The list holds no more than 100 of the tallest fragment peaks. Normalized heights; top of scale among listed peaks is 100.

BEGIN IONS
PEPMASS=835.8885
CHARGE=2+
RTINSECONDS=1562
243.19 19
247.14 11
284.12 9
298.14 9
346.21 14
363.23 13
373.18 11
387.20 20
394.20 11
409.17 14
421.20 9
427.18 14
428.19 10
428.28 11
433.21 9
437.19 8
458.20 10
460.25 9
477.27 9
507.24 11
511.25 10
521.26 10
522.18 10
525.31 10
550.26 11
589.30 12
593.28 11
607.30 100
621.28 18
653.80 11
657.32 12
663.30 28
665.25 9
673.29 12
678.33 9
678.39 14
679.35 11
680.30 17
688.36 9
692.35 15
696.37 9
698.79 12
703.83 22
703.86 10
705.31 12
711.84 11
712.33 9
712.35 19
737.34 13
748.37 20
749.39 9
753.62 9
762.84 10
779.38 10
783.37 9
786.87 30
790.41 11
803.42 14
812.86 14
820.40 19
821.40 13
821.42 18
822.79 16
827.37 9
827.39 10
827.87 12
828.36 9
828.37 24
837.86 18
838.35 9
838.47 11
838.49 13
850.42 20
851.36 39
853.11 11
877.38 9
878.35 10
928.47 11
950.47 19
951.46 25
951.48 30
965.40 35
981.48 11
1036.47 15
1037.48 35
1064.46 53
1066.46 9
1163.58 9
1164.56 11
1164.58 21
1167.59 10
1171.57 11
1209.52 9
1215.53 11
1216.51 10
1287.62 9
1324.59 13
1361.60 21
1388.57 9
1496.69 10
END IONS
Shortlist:
- RTEYWDNVPAEYK	99%
Modifications: none
Precursor mass error: -6.7 ppm
Backbone bonds with an ion: 7 of 12
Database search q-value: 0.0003
Residues whose order the peaks leave open: R1-E3, W5-D6, P9-E11
Peak identities: 298.14 PAE internal, 387.20 b3, 421.20 y3-18, 550.26 b4, 589.30 y5-18, 607.30 y5, 688.36 y6-18, 698.79 y11-17^2, 762.84 b12^2, 820.40 y7, 827.39 p-17^2, 851.36 b6, 965.40 b7, 1036.47 a8, 1064.46 b8, 1215.53 b10-17, 1361.60 b11, 1496.69 y12-18
Probable second peptide in the scan: VFVC(+57.02)GGVTTASDVQTK/2 at m/z 834.91, with 247.14 b2, 346.21 b3, 748.37 y7, 950.47 y9, 1163.58 y12

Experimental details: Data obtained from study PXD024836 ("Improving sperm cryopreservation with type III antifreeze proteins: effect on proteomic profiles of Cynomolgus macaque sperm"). Proteolysis was carried out with trypsin. Data were collected on timsTOF Pro.